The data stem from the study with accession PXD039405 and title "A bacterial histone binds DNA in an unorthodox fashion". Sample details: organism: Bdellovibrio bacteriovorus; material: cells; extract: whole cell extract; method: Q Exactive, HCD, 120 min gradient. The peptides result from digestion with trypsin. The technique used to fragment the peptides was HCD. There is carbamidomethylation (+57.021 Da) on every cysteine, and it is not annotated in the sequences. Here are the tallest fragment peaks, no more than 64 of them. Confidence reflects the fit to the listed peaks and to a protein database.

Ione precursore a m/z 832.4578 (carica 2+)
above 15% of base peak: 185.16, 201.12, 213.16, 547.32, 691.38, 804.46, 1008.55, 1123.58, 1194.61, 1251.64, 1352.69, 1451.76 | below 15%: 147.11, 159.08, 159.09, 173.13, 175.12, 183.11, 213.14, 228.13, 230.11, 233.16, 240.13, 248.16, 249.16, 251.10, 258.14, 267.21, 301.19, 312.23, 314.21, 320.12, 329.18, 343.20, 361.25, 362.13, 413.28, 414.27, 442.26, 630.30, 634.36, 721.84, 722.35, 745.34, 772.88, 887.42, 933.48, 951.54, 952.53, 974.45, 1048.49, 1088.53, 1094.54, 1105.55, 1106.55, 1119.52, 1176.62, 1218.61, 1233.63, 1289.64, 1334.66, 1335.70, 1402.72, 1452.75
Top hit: VLVTGAN(+0.98)GFLGSWLTK - 99%
Mods: deamidation on N7
Elemental formula: C78H122N18O22
Theoretical neutral mass: 1662.8981 Da
Precursor error: +1.8 ppm
Matched intensity: 82%
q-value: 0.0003
Protein's organism: Bdellovibrio bacteriovorus
Neutral mass: 1662.901 Da
Order taken from the database: V1-L2
Matched peaks:
- 147.11: y1
- 159.08: TG internal
- 159.09: W immonium
- 173.13: VT-CO internal
- 183.11: VT-H2O internal
- 185.16: a2
- 201.12: VT internal
- 213.16: b2
- 230.11: TGA internal
- 240.13: VTG-H2O internal
- 248.16: y2
- 258.14: VTG internal
- 312.23: b3
- 314.21: LVT internal
- 320.12: N(+0.98)GF internal
- 329.18: VTGA internal
- 361.25: y3
- 413.28: b4
- 547.32: y4
- 634.36: y5
- 691.38: y6
- 804.46: y7
- 951.54: y8
- 1008.55: y9
- 1105.55: y10-H2O
- 1106.55: y10-NH3
- 1123.58: y10
- 1176.62: y11-H2O
- 1194.61: y11
- 1233.63: y12-H2O
- 1251.64: y12
- 1334.66: y13-H2O
- 1352.69: y13
- 1451.76: y14